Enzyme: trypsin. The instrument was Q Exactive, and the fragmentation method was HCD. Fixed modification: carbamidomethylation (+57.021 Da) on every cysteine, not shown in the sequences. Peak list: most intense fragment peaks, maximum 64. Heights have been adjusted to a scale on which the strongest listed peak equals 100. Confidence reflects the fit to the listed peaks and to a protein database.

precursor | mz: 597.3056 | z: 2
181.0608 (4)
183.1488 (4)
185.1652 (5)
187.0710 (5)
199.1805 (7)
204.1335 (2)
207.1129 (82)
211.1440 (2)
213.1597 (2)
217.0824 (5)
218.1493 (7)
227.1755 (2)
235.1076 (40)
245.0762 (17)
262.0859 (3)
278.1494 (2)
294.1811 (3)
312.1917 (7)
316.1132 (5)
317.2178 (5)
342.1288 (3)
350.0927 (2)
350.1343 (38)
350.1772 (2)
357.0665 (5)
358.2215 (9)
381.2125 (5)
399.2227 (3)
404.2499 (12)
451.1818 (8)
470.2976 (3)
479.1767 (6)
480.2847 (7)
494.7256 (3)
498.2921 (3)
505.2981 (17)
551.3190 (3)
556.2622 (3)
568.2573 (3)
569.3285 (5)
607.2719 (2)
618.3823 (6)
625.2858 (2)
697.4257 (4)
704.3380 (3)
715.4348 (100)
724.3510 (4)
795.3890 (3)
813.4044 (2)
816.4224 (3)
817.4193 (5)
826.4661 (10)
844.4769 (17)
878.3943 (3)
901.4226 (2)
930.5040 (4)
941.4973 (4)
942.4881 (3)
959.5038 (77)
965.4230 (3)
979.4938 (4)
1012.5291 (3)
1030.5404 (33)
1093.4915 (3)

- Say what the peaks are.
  {"y2+": 218.1493, "y3+": 317.2178, "y4+": 404.2499, "y5+": 505.2981, "y6+": 618.3823, "y7+": 715.4348, "y7++": 358.2215, "y8+": 844.4769, "y9+": 959.5038, "y10+": 1030.5404, "b2+": 235.1076, "b3+": 350.1343, "b4+": 479.1767, "y7-H2O+": 697.4257, "y8-H2O+": 826.4661, "y9-H2O+": 941.4973, "y10-H2O+": 1012.5291, "a2+": 207.1129, "a4+": 451.1818, "internal PL-CO": 183.1488, "internal AD": 187.0710, "internal PL": 211.1440, "internal DE-CO": 217.0824, "internal DE": 245.0762, "internal PLT-H2O": 294.1811, "internal PLT": 312.1917, "internal ADE": 316.1132, "internal DEP": 342.1288, "internal PLTS": 399.2227, "internal PLTSV": 498.2921, "internal PLTSVA": 569.3285}

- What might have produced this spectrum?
  YADEPLTSVAK (confidence 99%)

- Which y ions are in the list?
  y2, y3, y4, y5, y6, y7, y8, y9 and y10.

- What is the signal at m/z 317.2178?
  Assignment for m/z 317.2178: y3+, i.e. the last 3 residues (VAK), charge 1+.

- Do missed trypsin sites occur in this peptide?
  None were missed.